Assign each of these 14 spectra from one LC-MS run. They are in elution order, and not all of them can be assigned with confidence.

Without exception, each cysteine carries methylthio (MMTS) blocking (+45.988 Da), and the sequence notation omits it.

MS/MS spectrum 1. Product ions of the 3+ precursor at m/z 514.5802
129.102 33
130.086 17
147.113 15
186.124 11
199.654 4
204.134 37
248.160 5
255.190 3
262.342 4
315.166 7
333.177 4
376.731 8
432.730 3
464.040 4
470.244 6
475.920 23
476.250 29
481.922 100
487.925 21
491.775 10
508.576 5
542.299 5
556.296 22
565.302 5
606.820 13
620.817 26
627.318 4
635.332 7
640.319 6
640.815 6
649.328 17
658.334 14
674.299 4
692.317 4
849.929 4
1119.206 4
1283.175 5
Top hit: unassigned

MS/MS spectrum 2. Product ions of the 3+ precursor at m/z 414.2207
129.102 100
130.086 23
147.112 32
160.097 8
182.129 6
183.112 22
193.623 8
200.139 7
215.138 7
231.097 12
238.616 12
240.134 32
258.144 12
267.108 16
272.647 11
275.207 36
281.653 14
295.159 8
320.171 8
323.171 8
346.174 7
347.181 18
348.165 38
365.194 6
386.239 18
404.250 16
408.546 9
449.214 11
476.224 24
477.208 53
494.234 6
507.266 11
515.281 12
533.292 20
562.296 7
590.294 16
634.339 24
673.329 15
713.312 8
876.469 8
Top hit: QVHELTEEKK, very strong
Error: -4.5 ppm
Order not shown by the fragments: Q1-V2
Matched peaks:
m/z 147.11: y1+
m/z 275.21: y2+
m/z 404.25: y3+
m/z 533.29: y4+
m/z 634.34: y5+
m/z 876.47: y7+
m/z 507.27: y8++
m/z 365.19: b3+
m/z 494.23: b4+
m/z 129.10: y1-H2O+
m/z 130.09: y1-NH3+
m/z 386.24: y3-H2O+
m/z 193.62: y3-H2O++
m/z 515.28: y4-H2O+
m/z 258.14: y4-H2O++
m/z 347.18: b3-H2O+
m/z 348.17: b3-NH3+
m/z 476.22: b4-H2O+
m/z 477.21: b4-NH3+
m/z 238.62: b4-H2O++
m/z 590.29: b5-NH3+
m/z 295.16: b5-H2O++
m/z 346.17: b6-NH3++
m/z 200.14: a2+
m/z 408.55: prec-NH3+++
m/z 215.14: internal LT
m/z 231.10: internal TE
m/z 267.11: internal HE

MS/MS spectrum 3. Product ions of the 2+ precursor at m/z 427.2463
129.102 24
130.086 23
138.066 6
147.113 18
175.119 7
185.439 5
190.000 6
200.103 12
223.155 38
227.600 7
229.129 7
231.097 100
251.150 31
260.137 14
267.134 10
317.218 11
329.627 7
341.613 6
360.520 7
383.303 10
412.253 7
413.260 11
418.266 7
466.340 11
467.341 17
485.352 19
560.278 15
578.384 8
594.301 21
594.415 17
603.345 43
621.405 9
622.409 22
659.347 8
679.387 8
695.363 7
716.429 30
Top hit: HLGQTGLK, strong
Error: -4.3 ppm
Source protein: Probable voltage-gated potassium channel subunit beta (AXG93_4102s1030, A0A176VXZ8)
Order not shown by the fragments: G3-Q4
Matched peaks:
m/z 147.11: y1+
m/z 317.22: y3+
m/z 418.27: y4+
m/z 603.35: y6+
m/z 716.43: y7+
m/z 251.15: b2+
m/z 594.30: b6+
m/z 129.10: y1-H2O+
m/z 130.09: y1-NH3+
m/z 260.14: b5-H2O++
m/z 223.16: a2+

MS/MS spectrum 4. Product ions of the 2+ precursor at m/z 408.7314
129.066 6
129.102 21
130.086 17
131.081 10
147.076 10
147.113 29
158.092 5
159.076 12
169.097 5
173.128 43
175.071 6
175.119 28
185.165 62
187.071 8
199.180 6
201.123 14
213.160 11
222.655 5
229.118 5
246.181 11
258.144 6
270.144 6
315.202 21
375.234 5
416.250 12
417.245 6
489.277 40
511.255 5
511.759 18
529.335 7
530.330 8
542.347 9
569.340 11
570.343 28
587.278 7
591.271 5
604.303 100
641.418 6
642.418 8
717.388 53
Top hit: VLDRGEK, weak; alternatively VLDNSIR, very weak
More than one peptide fits the precursor and some of the fragments.
Matched peaks for the leading candidate:
m/z 147.11: y1+
m/z 489.28: y4+
m/z 604.30: y5+
m/z 717.39: y6+
m/z 213.16: b2+
m/z 129.10: y1-H2O+
m/z 130.09: y1-NH3+
m/z 258.14: y2-H2O+
m/z 587.28: y5-NH3+
m/z 185.17: a2+
m/z 159.08: internal GE-CO
m/z 187.07: internal GE
m/z 201.12: internal LD-CO
m/z 229.12: internal LD

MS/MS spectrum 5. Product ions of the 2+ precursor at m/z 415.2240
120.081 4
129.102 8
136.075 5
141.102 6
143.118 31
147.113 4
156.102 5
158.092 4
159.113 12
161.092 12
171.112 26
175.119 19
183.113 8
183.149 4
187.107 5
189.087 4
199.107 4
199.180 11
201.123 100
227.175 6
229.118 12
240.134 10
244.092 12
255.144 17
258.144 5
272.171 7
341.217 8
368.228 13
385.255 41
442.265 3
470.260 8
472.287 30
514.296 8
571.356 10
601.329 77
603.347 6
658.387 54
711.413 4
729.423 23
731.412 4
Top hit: DLSEPIR, moderate
Matched peaks:
m/z 175.12: y1+
m/z 385.26: y3+
m/z 514.30: y4+
m/z 601.33: y5+
m/z 229.12: b2+
m/z 158.09: y1-NH3+
m/z 368.23: y3-NH3+
m/z 201.12: a2+

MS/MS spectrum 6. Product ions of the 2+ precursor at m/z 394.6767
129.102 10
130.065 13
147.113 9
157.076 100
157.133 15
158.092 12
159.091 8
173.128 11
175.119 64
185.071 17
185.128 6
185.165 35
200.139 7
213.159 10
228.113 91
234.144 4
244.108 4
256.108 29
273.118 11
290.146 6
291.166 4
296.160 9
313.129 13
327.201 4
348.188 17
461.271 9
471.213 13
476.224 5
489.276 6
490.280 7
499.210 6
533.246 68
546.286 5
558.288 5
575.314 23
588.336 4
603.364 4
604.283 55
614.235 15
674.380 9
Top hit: none found

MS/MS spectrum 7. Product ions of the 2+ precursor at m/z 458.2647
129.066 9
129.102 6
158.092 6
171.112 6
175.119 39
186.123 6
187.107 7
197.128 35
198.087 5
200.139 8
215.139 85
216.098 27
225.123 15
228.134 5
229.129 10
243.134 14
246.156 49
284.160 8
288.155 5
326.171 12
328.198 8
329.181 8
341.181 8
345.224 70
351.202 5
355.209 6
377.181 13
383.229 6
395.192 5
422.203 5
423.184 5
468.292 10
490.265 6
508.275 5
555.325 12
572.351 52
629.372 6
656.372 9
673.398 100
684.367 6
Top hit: ELTNIVAR, strong
Error: -4.0 ppm
Order not shown by the fragments: E1-L2, N4-I5
Matched peaks:
m/z 175.12: y1+
m/z 246.16: y2+
m/z 345.22: y3+
m/z 572.35: y5+
m/z 673.40: y6+
m/z 243.13: b2+
m/z 158.09: y1-NH3+
m/z 229.13: y2-NH3+
m/z 328.20: y3-NH3+
m/z 555.33: y5-NH3+
m/z 656.37: y6-NH3+
m/z 225.12: b2-H2O+
m/z 326.17: b3-H2O+
m/z 215.14: a2+
m/z 171.11: internal VA
m/z 198.09: internal TN-H2O
m/z 200.14: internal NI-CO
m/z 216.10: internal TN
m/z 228.13: internal NI
m/z 329.18: internal LTN

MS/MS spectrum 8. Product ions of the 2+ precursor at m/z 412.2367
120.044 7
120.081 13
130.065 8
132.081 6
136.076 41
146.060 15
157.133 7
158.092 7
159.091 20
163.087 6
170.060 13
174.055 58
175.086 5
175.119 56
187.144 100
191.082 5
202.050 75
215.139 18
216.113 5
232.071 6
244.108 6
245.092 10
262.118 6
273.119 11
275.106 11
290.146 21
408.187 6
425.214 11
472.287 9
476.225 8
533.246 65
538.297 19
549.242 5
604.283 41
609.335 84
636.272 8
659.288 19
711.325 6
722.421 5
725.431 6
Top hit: TLALSYR, strong
Error: -1.3 ppm
Order not shown by the fragments: S5-Y6
Matched peaks:
m/z 175.12: y1+
m/z 425.21: y3+
m/z 538.30: y4+
m/z 609.34: y5+
m/z 722.42: y6+
m/z 215.14: b2+
m/z 158.09: y1-NH3+
m/z 408.19: y3-NH3+
m/z 187.14: a2+
m/z 136.08: imm Y

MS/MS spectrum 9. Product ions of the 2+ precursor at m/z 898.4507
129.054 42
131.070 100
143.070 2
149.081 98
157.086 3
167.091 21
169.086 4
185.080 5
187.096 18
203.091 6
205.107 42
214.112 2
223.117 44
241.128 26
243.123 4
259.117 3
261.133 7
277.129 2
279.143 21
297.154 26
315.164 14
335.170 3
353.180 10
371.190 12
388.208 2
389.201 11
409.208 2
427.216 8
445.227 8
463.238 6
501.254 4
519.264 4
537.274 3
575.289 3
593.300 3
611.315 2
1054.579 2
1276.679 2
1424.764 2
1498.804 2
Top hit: none found

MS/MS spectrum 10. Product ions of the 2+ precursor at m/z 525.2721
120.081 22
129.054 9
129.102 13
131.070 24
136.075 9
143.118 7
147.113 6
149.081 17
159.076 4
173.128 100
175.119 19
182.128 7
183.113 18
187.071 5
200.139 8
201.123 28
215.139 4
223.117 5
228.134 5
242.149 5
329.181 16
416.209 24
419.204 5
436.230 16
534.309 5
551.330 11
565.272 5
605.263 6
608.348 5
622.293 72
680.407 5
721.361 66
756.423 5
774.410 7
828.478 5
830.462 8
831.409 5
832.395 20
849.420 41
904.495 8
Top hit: SLQVGENFR, very strong
Error: -0.5 ppm
Order not shown by the fragments: S1-L2, N7-F8
Matched peaks:
m/z 175.12: y1+
m/z 436.23: y3+
m/z 565.27: y4+
m/z 622.29: y5+
m/z 721.36: y6+
m/z 849.42: y7+
m/z 201.12: b2+
m/z 329.18: b3+
m/z 419.20: y3-NH3+
m/z 605.26: y5-NH3+
m/z 831.41: y7-H2O+
m/z 832.40: y7-NH3+
m/z 416.21: y7-H2O++
m/z 183.11: b2-H2O+
m/z 173.13: a2+
m/z 159.08: internal GE-CO
m/z 187.07: internal GE
m/z 200.14: internal QV-CO
m/z 228.13: internal QV
m/z 242.15: internal LQ
m/z 120.08: imm F

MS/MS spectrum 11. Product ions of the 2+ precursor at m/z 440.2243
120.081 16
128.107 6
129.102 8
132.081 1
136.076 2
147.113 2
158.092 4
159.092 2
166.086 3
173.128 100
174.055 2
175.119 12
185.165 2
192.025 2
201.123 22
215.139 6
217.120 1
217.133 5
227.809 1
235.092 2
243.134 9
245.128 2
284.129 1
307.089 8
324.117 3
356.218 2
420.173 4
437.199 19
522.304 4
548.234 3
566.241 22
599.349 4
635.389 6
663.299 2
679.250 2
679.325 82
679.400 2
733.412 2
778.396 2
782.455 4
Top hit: no peptide assigned

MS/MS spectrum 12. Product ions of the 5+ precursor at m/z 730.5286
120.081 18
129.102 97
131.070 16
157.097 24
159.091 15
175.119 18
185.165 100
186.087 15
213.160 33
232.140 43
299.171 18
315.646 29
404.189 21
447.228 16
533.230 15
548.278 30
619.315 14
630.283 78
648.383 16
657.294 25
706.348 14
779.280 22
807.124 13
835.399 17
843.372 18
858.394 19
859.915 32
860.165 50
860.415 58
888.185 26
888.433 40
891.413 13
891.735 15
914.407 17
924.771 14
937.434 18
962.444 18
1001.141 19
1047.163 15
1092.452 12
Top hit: no reliable match

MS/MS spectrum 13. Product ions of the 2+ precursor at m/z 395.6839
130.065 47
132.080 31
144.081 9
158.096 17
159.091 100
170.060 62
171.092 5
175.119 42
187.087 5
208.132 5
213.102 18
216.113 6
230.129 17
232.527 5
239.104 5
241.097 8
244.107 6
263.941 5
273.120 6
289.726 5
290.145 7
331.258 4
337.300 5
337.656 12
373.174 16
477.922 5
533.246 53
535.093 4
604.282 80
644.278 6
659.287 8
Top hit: no peptide assigned

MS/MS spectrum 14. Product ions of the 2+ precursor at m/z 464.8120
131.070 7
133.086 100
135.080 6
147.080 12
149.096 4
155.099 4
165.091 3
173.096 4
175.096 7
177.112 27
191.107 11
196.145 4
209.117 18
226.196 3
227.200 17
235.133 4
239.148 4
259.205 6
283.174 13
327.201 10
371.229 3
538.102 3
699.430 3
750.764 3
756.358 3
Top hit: unidentified

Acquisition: Species: Marchantia polymorpha. Protease used: trypsin. MS instrument: Orbitrap Exploris 480 | fragmentation: HCD.